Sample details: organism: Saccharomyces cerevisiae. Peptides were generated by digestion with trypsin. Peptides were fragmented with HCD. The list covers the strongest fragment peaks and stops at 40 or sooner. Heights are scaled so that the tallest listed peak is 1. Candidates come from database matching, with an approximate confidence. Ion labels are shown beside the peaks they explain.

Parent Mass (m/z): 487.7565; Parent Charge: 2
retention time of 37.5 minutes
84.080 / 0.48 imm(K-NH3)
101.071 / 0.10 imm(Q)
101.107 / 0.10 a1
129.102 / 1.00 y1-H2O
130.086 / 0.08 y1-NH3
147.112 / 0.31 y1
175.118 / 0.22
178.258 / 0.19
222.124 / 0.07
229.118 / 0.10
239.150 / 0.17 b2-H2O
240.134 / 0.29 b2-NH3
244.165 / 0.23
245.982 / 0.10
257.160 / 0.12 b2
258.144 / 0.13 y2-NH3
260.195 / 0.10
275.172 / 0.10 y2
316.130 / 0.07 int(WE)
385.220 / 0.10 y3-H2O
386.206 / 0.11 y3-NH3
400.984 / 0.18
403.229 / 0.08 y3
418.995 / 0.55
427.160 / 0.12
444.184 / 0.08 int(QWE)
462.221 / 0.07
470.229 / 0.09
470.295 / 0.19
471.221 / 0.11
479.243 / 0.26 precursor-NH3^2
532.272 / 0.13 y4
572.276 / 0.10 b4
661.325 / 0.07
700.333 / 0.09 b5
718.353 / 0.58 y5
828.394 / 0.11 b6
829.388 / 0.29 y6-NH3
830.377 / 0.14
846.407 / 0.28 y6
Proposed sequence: KQWEQQK
ID confidence: high
Modified residues: none
Chemical formula: C43H67N13O13
Calculated mass: 973.4981 Da
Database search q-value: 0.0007
Precursor neutral mass: 973.498 Da